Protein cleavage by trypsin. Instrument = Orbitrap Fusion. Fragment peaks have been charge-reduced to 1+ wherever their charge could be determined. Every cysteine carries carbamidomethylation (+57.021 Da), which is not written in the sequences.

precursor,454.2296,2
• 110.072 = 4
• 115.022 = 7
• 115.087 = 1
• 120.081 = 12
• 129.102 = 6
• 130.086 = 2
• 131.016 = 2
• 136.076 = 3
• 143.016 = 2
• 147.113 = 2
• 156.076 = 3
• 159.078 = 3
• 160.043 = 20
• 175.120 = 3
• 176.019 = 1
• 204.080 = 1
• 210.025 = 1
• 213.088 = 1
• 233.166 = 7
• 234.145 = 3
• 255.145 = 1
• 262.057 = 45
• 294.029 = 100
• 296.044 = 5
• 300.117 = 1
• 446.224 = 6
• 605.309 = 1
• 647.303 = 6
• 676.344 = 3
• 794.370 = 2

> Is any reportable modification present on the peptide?
No modification to report.

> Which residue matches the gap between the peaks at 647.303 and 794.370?
For a gap of 147.067, the match is phenylalanine (F), with residue mass 147.068.

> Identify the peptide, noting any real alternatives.
LFSNPDSK, probability 99%

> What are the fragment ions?
120.08 -> immonium F, 233.17 -> a2, 446.22 -> y4, 647.30 -> y6, 129.10 -> y1-H2O, 234.15 -> y2, 130.09 -> y1-NH3, 794.37 -> y7, 147.11 -> y1

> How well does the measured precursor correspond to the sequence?
m/z calculated: 454.2296. Resulting error: -0.1 ppm.